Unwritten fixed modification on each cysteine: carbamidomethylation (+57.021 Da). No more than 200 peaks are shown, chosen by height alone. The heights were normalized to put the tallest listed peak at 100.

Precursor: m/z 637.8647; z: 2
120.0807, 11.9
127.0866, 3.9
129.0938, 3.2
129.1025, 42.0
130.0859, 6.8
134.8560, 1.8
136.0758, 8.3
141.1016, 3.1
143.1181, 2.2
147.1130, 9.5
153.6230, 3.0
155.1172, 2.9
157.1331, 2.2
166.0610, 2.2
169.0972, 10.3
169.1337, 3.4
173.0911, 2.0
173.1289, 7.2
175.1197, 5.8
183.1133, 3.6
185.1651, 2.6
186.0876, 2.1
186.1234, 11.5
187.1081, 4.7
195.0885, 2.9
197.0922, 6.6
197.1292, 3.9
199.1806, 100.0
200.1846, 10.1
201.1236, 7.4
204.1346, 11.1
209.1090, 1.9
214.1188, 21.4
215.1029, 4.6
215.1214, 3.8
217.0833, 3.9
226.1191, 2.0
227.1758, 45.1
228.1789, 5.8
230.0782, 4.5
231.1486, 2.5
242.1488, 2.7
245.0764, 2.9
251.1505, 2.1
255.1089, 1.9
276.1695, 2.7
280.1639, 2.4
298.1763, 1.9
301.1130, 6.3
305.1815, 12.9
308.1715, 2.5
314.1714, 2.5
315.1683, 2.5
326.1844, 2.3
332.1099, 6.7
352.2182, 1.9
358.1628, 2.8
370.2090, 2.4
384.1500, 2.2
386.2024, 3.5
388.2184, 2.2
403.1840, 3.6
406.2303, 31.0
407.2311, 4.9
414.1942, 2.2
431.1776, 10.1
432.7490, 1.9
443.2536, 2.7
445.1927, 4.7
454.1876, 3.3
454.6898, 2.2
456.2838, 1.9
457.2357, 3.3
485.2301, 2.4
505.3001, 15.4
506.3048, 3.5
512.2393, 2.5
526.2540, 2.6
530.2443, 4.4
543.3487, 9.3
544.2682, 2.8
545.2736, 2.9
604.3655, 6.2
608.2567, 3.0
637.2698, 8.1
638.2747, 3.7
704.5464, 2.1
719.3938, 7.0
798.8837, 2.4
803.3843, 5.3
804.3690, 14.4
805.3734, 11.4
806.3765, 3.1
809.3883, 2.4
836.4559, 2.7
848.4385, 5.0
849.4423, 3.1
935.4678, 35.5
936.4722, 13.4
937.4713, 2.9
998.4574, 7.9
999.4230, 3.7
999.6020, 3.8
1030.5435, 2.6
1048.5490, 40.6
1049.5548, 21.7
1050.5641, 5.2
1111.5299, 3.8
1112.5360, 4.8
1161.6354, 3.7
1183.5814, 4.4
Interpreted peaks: 147.1130 (y1), 204.1346 (y2), 305.1815 (y3), 406.2303 (y4), 505.3001 (y5), 604.3655 (y6), 719.3938 (y7), 848.4385 (y8), 935.4678 (y9), 1048.5490 (y10), 1161.6354 (y11), 227.1758 (b2), 129.1025 (y1-H2O), 130.0859 (y1-NH3), 186.1234 (y2-H2O), 187.1081 (y2-NH3), 388.2184 (y4-H2O), 1030.5435 (y10-H2O), 199.1806 (a2), 173.1289 (internal IS-CO), 183.1133 (internal IS-H2O), 201.1236 (internal IS), 215.1029 (internal DV), 217.0833 (internal SE), 245.0764 (internal ED), 314.1714 (internal DVV), 332.1099 (internal SED), 431.1776 (internal SEDV), 443.2536 (internal IISE), 445.1927 (internal ISED), 200.1846 (a2 M+1), 228.1789 (b2 M+1), 407.2311 (y4 M+1), 506.3048 (y5 M+1), 849.4423 (y8 M+1), 936.4722 (y9 M+1), 937.4713 (y9 M+2), 1049.5548 (y10 M+1), 1050.5641 (y10 M+2)
Hits:
  IIISEDVVTTGK - 99%
Modified residues: none
Bonds covered: 11 of 11
Precursor neutral mass: 1273.715 Da
Residues whose order the peaks leave open: none

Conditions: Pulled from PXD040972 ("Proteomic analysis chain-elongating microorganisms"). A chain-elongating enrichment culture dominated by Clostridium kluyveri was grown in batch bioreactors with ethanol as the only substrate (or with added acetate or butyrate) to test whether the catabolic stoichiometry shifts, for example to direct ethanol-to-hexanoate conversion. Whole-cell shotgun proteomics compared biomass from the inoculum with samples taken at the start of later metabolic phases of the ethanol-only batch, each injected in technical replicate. Sample details: organism: Clostridium kluyveri-dominated enrichment culture; material: cell pellet; medium: mineral medium. Proteins were proteolysed with trypsin. Run on Q Exactive, fragmented with HCD.